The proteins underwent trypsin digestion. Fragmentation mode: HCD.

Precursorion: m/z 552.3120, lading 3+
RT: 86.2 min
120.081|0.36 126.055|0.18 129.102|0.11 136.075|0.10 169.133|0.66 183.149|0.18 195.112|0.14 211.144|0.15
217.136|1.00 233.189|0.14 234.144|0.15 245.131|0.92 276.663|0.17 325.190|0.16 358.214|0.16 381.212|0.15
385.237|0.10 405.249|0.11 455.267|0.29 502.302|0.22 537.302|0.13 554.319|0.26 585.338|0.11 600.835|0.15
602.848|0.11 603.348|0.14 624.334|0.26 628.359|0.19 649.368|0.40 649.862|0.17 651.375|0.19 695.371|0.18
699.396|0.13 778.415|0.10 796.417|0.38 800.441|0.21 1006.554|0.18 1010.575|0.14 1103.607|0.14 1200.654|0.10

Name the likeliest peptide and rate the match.
LMLPPPPLTASGVFSK
Confidence in the match: very high
Other contenders: none close

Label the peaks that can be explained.
217.136 -> a2; 245.131 -> b2; 649.368 -> b6; 796.417 -> y8; 120.081 -> F immonium; 455.267 -> b4; 624.334 -> y6; 502.302 -> internal-PPPPL; 183.149 -> internal-LP-CO; 695.371 -> y7; 1006.554 -> y10; 358.214 -> b3; 234.144 -> y2; 381.212 -> y3; 211.144 -> internal-LP; 600.835 -> y12^2+; 603.348 -> internal-PPPPLT; 1103.607 -> y11; 195.112 -> internal-PP; 537.302 -> y5; 129.102 -> y1-H2O; 405.249 -> internal-LPPP; 1200.654 -> y12